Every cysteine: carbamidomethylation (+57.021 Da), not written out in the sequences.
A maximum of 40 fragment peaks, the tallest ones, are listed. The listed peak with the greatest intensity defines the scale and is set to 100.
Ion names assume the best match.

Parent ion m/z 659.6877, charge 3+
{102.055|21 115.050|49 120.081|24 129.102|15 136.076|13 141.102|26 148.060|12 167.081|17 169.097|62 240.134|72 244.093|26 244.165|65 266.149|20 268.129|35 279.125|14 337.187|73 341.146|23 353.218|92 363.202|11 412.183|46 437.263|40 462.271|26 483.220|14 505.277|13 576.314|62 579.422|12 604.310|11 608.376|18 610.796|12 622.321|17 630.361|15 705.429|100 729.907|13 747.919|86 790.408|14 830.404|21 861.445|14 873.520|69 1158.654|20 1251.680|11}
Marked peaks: 244.17 (y2 +PK) | 608.38 (y6) | 705.43 (y7 +P) | 353.22 (y7^2+) | 873.52 (y9 +PA) | 437.26 (y9^2+) | 1158.65 (y12 +PST) | 747.92 (y16^2+) | 115.05 (b1 +(carb)-A) | 244.09 (b2 +E) | 341.15 (b3 +P) | 412.18 (b4 +A) | 483.22 (b5 +A) | 129.10 (y1-H2O) | 141.10 (internal-PA-CO) | 169.10 (internal-PA) | 240.13 (internal-PAA) | 266.15 (internal-APP) | 337.19 (internal-PAAP) | 363.20 (internal-PAPP) | 462.27 (internal-PPPAV) | 505.28 (internal-PAAPPA) | 102.06 (immonium E)
Candidate peptides:
- (carb)-AEPAAPPAAPSTPAPPPAVPK	near certain
Molecular formula: C90H141N23O27; Monoisotopic mass: 1976.0367 Da; Precursor mass error: +2.3 ppm; Share of listed intensity explained: 76%; Bonds covered: 10 of 20; From protein: Protein PRRC2A (PRRC2A, P48634); Residues: 506-526; Measured neutral mass: 1976.041 Da; Stretches of unproven order: P6-A9, P10-T12, P13-A14, P16-V19, P20-K21

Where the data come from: Material from Homo sapiens was analysed. Sample details: material: cells; strain: 143B.TK- and its rho0 derivative (mixed); method: SILAC labelling, Q Exactive; silac mix: rho0 cells versus parental 143B.TK- cells. The proteins had been digested by trypsin. MS/MS fragmentation: HCD.